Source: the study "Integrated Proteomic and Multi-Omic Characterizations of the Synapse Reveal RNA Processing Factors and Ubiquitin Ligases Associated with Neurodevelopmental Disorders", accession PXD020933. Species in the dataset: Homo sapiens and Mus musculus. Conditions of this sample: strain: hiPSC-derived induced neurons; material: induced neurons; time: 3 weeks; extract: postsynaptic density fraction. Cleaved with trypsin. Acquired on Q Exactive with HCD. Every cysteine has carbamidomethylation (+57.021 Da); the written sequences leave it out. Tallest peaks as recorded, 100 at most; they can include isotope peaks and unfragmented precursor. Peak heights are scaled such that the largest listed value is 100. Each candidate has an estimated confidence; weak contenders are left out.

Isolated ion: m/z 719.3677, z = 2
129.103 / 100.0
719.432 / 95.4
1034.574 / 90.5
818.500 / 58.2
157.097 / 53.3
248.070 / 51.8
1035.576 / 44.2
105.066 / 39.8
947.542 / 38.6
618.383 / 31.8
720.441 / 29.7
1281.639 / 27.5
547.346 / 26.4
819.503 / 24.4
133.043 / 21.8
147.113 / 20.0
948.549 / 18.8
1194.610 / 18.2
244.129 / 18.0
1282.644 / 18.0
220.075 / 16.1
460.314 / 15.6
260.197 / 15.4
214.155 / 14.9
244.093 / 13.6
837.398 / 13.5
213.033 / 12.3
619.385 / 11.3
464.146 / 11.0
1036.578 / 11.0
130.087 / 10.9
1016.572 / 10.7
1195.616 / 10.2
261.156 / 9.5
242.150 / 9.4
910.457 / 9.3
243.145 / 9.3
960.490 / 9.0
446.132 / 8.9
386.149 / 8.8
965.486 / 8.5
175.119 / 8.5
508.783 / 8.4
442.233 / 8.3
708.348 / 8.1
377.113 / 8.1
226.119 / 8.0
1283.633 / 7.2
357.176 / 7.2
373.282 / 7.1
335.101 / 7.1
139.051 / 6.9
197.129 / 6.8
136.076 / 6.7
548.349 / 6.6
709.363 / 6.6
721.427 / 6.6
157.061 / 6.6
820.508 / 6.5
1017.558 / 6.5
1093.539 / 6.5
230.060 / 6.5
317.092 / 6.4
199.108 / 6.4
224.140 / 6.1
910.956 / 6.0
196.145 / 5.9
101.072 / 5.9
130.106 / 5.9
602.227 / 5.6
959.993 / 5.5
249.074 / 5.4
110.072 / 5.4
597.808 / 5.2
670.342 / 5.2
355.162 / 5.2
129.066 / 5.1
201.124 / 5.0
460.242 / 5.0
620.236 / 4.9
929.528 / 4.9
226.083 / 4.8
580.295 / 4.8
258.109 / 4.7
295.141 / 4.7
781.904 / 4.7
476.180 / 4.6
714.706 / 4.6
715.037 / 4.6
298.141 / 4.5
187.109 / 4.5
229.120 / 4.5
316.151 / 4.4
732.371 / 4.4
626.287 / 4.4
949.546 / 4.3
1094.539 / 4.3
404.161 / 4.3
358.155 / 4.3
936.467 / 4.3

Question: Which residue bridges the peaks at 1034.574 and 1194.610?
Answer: Between the peaks lies a gap of 160.036, matching cysteine (C) with carbamidomethylation, for which the residue mass is 160.031.

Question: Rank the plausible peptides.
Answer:
  GVSCSEVTASSLIK | very strong, 99%

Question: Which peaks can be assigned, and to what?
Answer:
- y1 +K, 147.113
- y2 +I, 260.197
- y3 +L, 373.282
- y4 +S, 460.314
- y5 +S, 547.346
- y6 +A, 618.383
- y8 +VT, 818.500
- y9 +E, 947.542
- y10 +S, 1034.574
- y11 +C, 1194.610
- y11++, 597.808
- y12 +S, 1281.639
- b2 +GV, 157.097
- b3 +S, 244.129
- b4 +C, 404.161
- b6 +SE, 620.236
- y1-NH3, 130.087
- y9-H2O, 929.528
- y10-H2O, 1016.572
- y10-NH3, 1017.558
- y10-H2O++, 508.783
- b3-H2O, 226.119
- b4-H2O, 386.149
- b6-H2O, 602.227
- a2, 129.103
- int VS, 187.109
- int VT, 201.124
- int SC-CO, 220.075
- int EV, 229.120
- int SC-H2O, 230.060
- int SC, 248.070
- int SEV-H2O, 298.141
- int SEV, 316.151
- int SCS-H2O, 317.092
- int SCS, 335.101
- int CSE, 377.113
- int SCSE, 464.146
- int CSEV, 476.180
- Imm-C(cam), 133.043
- a2 isotope, 130.106
- int SC isotope, 249.074
- y5 isotope, 548.349
- y6 isotope, 619.385
- y8 isotope, 819.503
- y8 2nd isotope, 820.508
- y9 isotope, 948.549
- y9 2nd isotope, 949.546
- y10 isotope, 1035.576
- y10 2nd isotope, 1036.578
- y11 isotope, 1195.616
- y12 isotope, 1282.644